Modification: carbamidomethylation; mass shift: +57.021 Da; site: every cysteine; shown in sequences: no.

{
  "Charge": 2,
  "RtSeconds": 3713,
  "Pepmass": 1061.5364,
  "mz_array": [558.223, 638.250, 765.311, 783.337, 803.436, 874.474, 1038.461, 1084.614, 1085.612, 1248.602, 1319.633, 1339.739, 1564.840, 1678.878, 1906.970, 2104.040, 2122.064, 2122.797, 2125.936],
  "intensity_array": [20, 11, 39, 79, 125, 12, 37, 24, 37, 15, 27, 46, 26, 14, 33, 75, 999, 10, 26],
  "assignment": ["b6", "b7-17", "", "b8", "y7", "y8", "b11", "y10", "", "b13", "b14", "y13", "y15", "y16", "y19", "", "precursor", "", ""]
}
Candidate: TNGGNNPQPGTPLAPSSPFLR, fairly confident
Mods: none | Formula: C92H144N28O30 | Monoisotopic mass: 2121.0603 Da | Precursor error: -1.0 ppm | Matched intensity: 89% | Backbone bonds with an ion: 7 of 20 | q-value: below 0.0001

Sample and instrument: Protein cleavage by trypsin. The data come from timsTOF Pro.